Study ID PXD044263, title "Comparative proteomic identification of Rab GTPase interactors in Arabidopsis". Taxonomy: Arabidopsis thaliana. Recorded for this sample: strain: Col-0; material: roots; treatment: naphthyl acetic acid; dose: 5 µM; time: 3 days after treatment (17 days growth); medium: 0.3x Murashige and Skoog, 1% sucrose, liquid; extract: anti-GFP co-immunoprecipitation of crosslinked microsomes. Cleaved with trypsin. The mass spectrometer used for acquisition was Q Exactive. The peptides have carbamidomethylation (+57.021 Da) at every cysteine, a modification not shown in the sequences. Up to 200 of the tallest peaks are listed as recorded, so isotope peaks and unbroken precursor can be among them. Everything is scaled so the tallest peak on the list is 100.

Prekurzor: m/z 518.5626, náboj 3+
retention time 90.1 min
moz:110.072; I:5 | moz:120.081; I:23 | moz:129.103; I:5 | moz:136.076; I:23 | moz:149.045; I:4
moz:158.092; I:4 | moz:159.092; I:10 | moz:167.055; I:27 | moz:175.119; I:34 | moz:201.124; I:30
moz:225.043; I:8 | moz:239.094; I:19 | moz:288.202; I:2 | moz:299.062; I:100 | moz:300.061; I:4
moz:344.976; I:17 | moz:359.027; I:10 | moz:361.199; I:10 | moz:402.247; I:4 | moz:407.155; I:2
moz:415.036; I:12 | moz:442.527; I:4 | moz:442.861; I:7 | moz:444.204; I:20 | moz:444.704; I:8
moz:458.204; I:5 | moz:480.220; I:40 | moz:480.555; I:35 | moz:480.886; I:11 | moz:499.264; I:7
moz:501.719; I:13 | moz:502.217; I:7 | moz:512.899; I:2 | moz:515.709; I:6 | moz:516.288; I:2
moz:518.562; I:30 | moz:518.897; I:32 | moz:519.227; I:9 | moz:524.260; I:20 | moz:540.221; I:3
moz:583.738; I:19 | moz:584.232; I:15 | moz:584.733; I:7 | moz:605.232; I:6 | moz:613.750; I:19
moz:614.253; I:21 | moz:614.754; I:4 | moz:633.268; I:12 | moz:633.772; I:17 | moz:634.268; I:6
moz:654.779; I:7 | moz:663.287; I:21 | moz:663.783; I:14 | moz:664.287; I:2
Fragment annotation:
- 175.119: y1 +R
- 361.199: y2 +W
- 524.260: y3 +Y
- 540.221: y8++
- 613.750: y9++ +F
- 663.287: y10++ +V
- 442.527: y10+++
- 480.220: y11+++ +L
- 158.092: y1-NH3
- 605.232: y9-NH3++
- 654.779: y10-NH3++
- 201.124: a2
- 518.562: precursor+++
- 120.081: imm(F)
- 136.076: imm(Y)
- 159.092: imm(W)
- 480.555: y11+++ isotope
- 480.886: y11+++ 2nd isotope
- 518.897: precursor+++ isotope
- 519.227: precursor+++ 2nd isotope
- 614.253: y9++ isotope
- 614.754: y9++ 2nd isotope
- 663.783: y10++ isotope
- 664.287: y10++ 2nd isotope
Top hit: DLVFAPYGEYWR plus a calcium ion in place of two protons (+37.947 Da), site not determined (prob. 90%)